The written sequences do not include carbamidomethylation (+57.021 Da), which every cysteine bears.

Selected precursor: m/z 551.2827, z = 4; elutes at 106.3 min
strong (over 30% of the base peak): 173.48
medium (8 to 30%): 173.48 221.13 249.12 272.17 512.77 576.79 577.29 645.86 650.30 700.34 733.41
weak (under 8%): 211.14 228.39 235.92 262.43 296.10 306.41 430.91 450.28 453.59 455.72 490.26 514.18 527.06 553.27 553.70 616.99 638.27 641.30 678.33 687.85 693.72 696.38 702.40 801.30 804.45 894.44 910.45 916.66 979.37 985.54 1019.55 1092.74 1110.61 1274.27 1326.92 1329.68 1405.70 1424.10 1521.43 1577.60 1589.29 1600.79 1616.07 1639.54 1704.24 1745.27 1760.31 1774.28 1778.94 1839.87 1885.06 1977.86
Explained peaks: 455.72 = b8^2, 553.27 = b5, 576.79 = b10^2, 577.29 = b10^2 M+1, 641.30 = b11-H2O^2, 650.30 = b11^2, 733.41 = y7, 804.45 = y8, 910.45 = b8, 1405.70 = b13-CH4SO
First choice: KEASHPPYIEM(ox)VADAISSLK - probable
Modifications: oxidation on M11 | Monoisotopic mass: 2201.1038 Da | Error: -1.0 ppm | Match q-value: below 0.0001 | Taxon: Chlamydomonas reinhardtii

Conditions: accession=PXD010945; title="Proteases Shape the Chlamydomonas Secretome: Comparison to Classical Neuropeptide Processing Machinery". The sample originates from Chlamydomonas reinhardtii. Experimental condition: material: soluble secretome of mating gametes; extract: SDS-PAGE gel slice, tryptic digest. Protease: trypsin. Spectra were recorded on Orbitrap Fusion using HCD fragmentation.